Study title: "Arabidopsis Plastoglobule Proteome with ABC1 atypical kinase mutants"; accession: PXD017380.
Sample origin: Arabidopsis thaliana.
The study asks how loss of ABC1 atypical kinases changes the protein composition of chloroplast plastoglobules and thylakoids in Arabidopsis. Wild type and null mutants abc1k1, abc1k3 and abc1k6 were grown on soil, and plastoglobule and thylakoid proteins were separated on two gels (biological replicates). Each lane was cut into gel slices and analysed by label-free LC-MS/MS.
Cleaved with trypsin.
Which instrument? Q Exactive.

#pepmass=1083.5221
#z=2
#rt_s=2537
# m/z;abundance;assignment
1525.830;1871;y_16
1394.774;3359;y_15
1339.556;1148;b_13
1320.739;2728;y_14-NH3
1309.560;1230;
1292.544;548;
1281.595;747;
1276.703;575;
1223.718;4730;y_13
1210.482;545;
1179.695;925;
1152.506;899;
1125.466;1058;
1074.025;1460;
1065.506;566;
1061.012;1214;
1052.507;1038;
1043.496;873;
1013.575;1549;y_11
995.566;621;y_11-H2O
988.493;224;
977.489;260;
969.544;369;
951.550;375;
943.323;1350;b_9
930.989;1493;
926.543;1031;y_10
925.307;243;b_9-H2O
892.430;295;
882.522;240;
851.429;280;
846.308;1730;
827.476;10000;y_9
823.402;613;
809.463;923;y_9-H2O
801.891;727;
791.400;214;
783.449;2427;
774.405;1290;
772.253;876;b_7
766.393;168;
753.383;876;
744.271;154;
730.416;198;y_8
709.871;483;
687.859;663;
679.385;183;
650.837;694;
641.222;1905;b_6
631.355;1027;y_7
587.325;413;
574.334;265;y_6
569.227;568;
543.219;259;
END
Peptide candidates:
  GMDVVDMGNPLSVPVGGATLGR, carrying an aluminium ion in place of three protons (+23.958 Da) at an undetermined site (confidence 40%)
  another sequence or form (confidence 60%)